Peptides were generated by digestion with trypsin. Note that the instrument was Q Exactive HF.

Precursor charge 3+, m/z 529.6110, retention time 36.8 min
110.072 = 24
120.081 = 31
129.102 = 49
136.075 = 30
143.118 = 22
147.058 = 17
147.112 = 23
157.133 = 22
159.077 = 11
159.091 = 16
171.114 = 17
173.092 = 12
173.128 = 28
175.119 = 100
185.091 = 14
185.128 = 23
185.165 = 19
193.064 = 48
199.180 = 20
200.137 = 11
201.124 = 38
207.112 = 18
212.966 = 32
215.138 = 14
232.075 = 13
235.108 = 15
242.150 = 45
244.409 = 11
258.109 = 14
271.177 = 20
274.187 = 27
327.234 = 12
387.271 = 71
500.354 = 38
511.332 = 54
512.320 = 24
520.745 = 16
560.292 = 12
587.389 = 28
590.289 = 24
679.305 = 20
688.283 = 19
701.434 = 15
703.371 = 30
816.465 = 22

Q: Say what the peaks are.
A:
| m/z | ion |
|---|---|
| 175.119 | y1 |
| 274.187 | y2 |
| 387.271 | y3 |
| 500.354 | y4 |
| 587.389 | y5 |
| 701.434 | y6 |
| 816.465 | y7 |
| 185.128 | b2 |
| 157.133 | a2 |

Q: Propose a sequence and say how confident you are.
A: LAQEQGSGDNSLLVR
Reliability: very strong, 99%

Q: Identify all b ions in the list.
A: b2.